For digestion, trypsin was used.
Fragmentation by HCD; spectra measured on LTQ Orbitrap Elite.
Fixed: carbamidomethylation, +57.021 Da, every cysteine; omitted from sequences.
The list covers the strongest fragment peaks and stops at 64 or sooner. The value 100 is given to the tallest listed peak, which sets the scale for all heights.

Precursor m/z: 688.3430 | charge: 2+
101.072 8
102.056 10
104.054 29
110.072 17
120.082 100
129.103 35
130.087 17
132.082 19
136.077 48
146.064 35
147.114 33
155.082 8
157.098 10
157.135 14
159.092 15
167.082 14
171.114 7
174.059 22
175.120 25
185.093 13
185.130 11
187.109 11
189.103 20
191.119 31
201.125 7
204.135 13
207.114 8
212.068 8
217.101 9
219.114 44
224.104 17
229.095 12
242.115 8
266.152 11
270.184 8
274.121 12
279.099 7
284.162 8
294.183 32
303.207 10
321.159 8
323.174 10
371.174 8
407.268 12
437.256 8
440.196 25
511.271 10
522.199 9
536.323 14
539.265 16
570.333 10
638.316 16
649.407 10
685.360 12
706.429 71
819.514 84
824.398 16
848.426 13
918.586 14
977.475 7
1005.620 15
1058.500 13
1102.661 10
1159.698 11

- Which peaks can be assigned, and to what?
  147.11 y1, 204.14 y2, 303.21 y3, 638.32 y6, 824.40 y7, 1058.50 y9, 219.11 b2, 129.10 y1-H2O, 130.09 y1-NH3, 187.11 y2-NH3, 191.12 a2, 522.20 internal-WGYD, 120.08 F immonium, 136.08 Y immonium, 159.09 W immonium

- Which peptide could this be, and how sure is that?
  {"FAVSFWGYDVGK": "almost certain, 99%"}

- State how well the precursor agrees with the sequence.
  The theoretical m/z is 688.3377, which gives an error of +7.7 ppm.

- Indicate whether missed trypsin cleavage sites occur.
  None were missed.

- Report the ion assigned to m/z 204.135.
  m/z 204.135 is y2: the last 2 residues (GK), charge 1+.

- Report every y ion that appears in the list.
  y1, y2, y3, y6, y7 and y9.